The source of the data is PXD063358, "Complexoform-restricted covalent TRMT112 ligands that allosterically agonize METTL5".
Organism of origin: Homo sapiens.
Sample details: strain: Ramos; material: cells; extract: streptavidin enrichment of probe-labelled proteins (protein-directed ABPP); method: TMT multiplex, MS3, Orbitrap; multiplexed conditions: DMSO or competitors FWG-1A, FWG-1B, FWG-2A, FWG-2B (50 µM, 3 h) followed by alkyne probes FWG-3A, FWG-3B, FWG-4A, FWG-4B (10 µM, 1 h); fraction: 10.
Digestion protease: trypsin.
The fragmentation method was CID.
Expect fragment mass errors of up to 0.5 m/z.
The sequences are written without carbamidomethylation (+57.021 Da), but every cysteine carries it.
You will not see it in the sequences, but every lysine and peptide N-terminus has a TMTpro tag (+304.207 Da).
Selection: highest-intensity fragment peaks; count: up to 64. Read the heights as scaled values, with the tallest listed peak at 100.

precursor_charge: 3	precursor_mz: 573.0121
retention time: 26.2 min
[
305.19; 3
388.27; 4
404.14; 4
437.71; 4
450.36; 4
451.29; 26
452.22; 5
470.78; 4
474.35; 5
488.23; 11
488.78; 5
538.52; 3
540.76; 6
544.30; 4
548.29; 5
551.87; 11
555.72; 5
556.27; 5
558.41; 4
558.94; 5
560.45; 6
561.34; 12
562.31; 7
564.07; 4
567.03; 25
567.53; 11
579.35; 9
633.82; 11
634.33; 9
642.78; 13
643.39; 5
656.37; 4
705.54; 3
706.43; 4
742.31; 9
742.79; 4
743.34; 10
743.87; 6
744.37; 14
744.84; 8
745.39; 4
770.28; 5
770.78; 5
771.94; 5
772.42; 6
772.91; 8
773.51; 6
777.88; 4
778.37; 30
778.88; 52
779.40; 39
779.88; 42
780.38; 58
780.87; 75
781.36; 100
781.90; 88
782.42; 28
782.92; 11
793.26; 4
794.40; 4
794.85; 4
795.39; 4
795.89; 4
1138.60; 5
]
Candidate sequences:
- RVLSNTYQK: 90%
Mods: only the fixed ones
Precursor error: -2.0 ppm
Backbone bonds with an ion: 5 of 8
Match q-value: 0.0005
From protein: Nuclear GTPase SLIP-GC (NUGGC, Q68CJ6)
Neutral mass: 1716.014 Da
Fragment matches:
[
305.19; 3 none
388.27; 4 none
404.14; 4 none
437.71; 4 b(5)++
450.36; 4 none
451.29; 26 y(1)
452.22; 5 y(1) isotope
470.78; 4 none
474.35; 5 none
488.23; 11 b(6)++
488.78; 5 none
538.52; 3 none
540.76; 6 none
544.30; 4 none
548.29; 5 none
551.87; 11 none
555.72; 5 none
556.27; 5 none
558.41; 4 none
558.94; 5 none
560.45; 6 b(2)
561.34; 12 none
562.31; 7 none
564.07; 4 none
567.03; 25 parent-H2O+++
567.53; 11 none
579.35; 9 y(2) or y(7)++
633.82; 11 b(8)++
634.33; 9 none
642.78; 13 none
643.39; 5 none
656.37; 4 b(3)-NH3
705.54; 3 none
706.43; 4 none
742.31; 9 y(3)
742.79; 4 none
743.34; 10 none
743.87; 6 none
744.37; 14 none
744.84; 8 none
745.39; 4 none
770.28; 5 none
770.78; 5 none
771.94; 5 none
772.42; 6 none
772.91; 8 none
773.51; 6 none
777.88; 4 none
778.37; 30 none
778.88; 52 none
779.40; 39 none
779.88; 42 none
780.38; 58 none
780.87; 75 none
781.36; 100 none
781.90; 88 none
782.42; 28 none
782.92; 11 none
793.26; 4 none
794.40; 4 none
794.85; 4 none
795.39; 4 none
795.89; 4 none
1138.60; 5 b(7)
]